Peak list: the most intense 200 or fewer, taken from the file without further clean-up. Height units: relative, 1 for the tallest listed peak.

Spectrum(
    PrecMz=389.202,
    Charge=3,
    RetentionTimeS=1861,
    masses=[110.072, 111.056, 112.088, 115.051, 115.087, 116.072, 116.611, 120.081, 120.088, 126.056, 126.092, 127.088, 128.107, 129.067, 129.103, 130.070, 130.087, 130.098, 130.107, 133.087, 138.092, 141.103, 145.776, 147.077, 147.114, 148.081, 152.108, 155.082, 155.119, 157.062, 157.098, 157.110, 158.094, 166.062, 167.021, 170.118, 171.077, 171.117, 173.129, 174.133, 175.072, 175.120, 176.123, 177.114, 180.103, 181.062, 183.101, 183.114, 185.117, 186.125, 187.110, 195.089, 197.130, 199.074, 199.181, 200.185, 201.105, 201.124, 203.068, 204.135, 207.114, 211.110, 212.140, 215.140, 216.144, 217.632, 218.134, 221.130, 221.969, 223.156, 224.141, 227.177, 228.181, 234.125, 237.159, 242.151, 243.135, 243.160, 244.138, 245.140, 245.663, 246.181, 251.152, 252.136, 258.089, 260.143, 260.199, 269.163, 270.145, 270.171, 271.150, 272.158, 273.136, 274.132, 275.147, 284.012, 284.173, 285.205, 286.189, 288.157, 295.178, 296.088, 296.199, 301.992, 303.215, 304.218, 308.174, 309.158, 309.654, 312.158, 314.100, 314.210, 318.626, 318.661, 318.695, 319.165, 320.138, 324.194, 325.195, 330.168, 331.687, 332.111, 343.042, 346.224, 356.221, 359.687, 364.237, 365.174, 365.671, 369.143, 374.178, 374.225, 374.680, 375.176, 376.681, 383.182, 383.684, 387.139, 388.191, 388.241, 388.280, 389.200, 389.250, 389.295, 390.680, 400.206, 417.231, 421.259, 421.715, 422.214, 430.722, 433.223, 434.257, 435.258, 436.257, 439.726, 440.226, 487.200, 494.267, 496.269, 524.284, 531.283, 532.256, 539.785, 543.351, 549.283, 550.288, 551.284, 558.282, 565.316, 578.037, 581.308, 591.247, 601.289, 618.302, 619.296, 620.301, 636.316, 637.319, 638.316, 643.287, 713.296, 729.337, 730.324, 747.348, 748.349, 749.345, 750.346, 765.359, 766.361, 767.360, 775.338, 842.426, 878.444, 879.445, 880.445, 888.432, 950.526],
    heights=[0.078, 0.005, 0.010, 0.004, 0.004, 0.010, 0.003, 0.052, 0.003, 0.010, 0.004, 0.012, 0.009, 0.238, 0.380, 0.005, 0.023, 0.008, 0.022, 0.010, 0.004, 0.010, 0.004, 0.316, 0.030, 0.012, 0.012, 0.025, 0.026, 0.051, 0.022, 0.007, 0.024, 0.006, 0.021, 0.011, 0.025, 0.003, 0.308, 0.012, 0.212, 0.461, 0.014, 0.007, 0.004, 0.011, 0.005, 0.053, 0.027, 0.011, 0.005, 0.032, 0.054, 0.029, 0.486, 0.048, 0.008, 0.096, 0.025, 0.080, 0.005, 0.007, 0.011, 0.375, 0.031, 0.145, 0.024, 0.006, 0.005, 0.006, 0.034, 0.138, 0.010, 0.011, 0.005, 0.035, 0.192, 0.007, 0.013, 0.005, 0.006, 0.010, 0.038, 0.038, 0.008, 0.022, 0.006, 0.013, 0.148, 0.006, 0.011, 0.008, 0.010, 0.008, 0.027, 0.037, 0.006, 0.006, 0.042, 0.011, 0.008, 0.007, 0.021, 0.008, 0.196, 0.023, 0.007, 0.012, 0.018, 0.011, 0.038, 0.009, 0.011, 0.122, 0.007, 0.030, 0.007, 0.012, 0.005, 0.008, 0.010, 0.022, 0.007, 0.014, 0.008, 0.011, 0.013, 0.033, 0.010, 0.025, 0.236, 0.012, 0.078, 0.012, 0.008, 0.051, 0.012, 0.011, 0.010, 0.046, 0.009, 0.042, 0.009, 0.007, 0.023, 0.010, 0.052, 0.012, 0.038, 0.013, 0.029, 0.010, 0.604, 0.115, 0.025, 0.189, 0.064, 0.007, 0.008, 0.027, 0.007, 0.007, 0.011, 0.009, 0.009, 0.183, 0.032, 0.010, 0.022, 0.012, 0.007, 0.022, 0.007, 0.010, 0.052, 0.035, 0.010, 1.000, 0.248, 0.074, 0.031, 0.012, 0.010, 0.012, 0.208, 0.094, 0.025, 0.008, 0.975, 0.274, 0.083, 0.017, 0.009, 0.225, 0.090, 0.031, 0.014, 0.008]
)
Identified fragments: 175.120 is y1 +R, 303.215 is y2 +K, 434.257 is y3 +M, 217.632 is y3 2+, 549.283 is y4 +D, 275.147 is y4 2+, 636.316 is y5 +S, 318.661 is y5 2+, 765.359 is y6 +E, 383.182 is y6 2+, 878.444 is y7 +L, 439.726 is y7 2+, 496.269 is y8 2+ +L, 539.785 is y9 2+ +S, 175.072 is b2 +SS, 288.157 is b3 +L, 157.110 is y1-H2O, 158.094 is y1-NH3, 285.205 is y2-H2O, 286.189 is y2-NH3, 417.231 is y3-NH3, 532.256 is y4-NH3, 618.302 is y5-H2O, 309.654 is y5-H2O 2+, 747.348 is y6-H2O, 374.178 is y6-H2O 2+, 430.722 is y7-H2O 2+, 157.062 is b2-H2O, 270.145 is b3-H2O, 147.077 is a2, 389.200 is prec 3+, 173.129 is int. SL-CO, 183.114 is int. SL-H2O, 199.181 is int. LL-CO, 201.124 is int. SL, 203.068 is int. SD, 215.140 is int. LE-CO, 227.177 is int. LL, 243.135 is int. LE, 260.143 is int. MK, 296.199 is int. SLL-H2O, 312.158 is int. LES-H2O, 314.100 is int. ESD-H2O, 314.210 is int. SLL, 330.168 is int. LES, 332.111 is int. ESD, 356.221 is int. LLE, 112.088 is imm R-NH3, 148.081 is a2 isotope, 174.133 is int. SL-CO isotope, 176.123 is y1 isotope, 200.185 is int. LL-CO isotope, 216.144 is int. LE-CO isotope, 218.134 is y3 2+ isotope, 228.181 is int. LL isotope, 244.138 is int. LE isotope, 245.140 is int. LE 2nd isotope, 271.150 is b3-H2O isotope, 304.218 is y2 isotope, 319.165 is y5 2+ isotope, 374.680 is y6-H2O 2+ isotope, 383.684 is y6 2+ isotope, 435.258 is y3 isotope, 440.226 is y7 2+ isotope, 550.288 is y4 isotope, 637.319 is y5 isotope, 748.349 is y6-H2O isotope, 766.361 is y6 isotope, 767.360 is y6 2nd isotope, 879.445 is y7 isotope, 880.445 is y7 2nd isotope
Interpretation: SSLLESDMKR
Confidence: near certain, 99%
Modifications: none | Cleavages seen: 9 of 9 | Order taken from the database: none

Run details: Species sampled: Homo sapiens. Fragmentation: HCD.